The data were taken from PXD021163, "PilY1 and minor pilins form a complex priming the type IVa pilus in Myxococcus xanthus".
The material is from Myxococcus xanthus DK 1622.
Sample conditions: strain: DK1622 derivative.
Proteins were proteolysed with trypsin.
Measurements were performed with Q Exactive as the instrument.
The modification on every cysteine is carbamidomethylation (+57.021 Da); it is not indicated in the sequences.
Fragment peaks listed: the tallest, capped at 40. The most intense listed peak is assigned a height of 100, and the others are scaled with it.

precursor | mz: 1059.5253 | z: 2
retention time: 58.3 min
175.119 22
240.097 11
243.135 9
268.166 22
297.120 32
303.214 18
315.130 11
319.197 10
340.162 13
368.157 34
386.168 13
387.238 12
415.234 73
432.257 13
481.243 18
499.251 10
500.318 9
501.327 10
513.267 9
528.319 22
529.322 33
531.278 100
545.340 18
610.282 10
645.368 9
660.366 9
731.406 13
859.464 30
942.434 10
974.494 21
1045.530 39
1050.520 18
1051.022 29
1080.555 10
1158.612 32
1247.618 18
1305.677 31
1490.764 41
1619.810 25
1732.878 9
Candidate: EQGALEGQFLADQADIEKR (0.99)
Modified residues: none
Formula: C90H144N26O33
Error: -1.4 ppm
Explained intensity: 71%
Cleavages seen: 15 of 18
Protein match: Dipeptidase (MXAN_6589, Q1CY13)
Neutral mass: 2117.036 Da
Order taken from the database: E1-G3, G7-Q8
Interpreted peaks: 175.119 -> y1; 303.214 -> y2; 432.257 -> y3; 545.340 -> y4; 660.366 -> y5; 731.406 -> y6; 859.464 -> y7; 974.494 -> y8; 1045.530 -> y9; 1158.612 -> y10; 1305.677 -> y11; 1490.764 -> y13; 1619.810 -> y14; 1732.878 -> y15; 315.130 -> b3; 386.168 -> b4; 499.251 -> b5; 415.234 -> y3-17; 528.319 -> y4-17; 240.097 -> b2-18; 297.120 -> b3-18; 368.157 -> b4-18; 481.243 -> b5-18; 610.282 -> b6-18; 942.434 -> b9-18; 1050.520 -> parent-18^2; 1051.022 -> parent-17^2; 243.135 -> int(LE)